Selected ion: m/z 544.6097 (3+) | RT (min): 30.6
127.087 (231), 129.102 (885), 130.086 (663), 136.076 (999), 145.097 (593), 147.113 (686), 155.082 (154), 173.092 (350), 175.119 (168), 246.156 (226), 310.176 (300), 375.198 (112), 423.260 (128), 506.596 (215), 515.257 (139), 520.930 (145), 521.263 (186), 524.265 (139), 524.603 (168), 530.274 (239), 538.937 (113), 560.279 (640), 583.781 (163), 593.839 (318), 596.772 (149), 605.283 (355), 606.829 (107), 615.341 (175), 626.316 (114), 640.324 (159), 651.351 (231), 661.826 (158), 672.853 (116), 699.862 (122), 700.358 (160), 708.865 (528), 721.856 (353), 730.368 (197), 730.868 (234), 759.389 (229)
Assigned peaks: 129.102 y1-H2O, 130.086 y1-NH3, 136.076 imm. Y, 145.097 a2, 147.113 y1, 155.082 b2-H2O, 173.092 b2, 310.176 y2, 423.260 y3, 520.930 y12 3+, 521.263 y12 3+ iso1, 538.937 prec-NH3 3+, 596.772 b10-NH3 2+, 605.283 b10 2+, 606.829 y9-NH3 2+, 615.341 y9 2+, 661.826 b11 2+, 672.853 y10 2+, 721.856 y11-NH3 2+, 730.368 y11 2+, 730.868 y11 2+ iso1
Hits:
1. ATDDHNK(+43.01)RVELYK, probability 60%
2. (+43.01)-ATDDHNKRVELYK, probability 20%
Localization is not certain.

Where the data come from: Proteins were proteolysed with trypsin. Acquisition details: instrument Q Exactive HF, fragmentation HCD.